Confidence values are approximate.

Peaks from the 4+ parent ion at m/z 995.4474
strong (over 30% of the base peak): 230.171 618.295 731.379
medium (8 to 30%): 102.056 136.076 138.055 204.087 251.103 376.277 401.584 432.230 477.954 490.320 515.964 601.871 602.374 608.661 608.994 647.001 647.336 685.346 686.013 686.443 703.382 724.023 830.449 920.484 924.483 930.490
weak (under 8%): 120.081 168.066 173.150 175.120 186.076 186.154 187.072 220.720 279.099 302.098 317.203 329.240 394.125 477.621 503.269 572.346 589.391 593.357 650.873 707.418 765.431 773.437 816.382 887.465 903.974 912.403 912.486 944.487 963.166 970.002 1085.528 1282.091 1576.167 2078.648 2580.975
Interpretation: [TMT6plex]-SDADLVGGGEDGDDYDDDDYDDIDRGRFPVNK[TMT6plex] [high]
PTMs: a TMT 6/10/11-plex tag on the N-terminus and a TMT 6/10/11-plex tag on K32
Formula: C161[13C]8H250N42[15N]2O67
Mass error: -2.8 ppm
Matched intensity: 76%
Cleavages seen: 19 of 31
Neutral mass: 3977.760 Da
Peak identities:
imm(E)	102.056
imm(F)	120.081
imm(Y)	136.076
int DA	187.072
cleaved tag	230.171
int DY-CO	251.103
int DY	279.099
int DAD	302.098
b1	317.203
y1	376.277
int DDY	394.125
y8^3	401.584
b2	432.230
y10^3	477.621
y10^3 iso1	477.954
y2	490.320
b3	503.269
y11^3	515.964
y3	589.391
y8-NH3^2	593.357
y8^2	601.871
y8^2 iso1	602.374
y13^3	608.661
y13^3 iso1	608.994
b4	618.295
y14^3	647.001
y14^3 iso1	647.336
y9-NH3^2	650.873
y15^3	685.346
y4	686.443
a5	703.382
y10-NH3^2	707.418
b5	731.379
y11^2	773.437
y18^3	816.382
b6	830.449
b7	887.465
y13-NH3^2	903.974
y13^2	912.486
b8	944.487
y14^2	970.002

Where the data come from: Species: Mus musculus. Conditions of this sample: method: TMT labelled, phosphopeptide enrichment, LC-MS/MS. The digesting enzyme was trypsin. Fragmentation = HCD.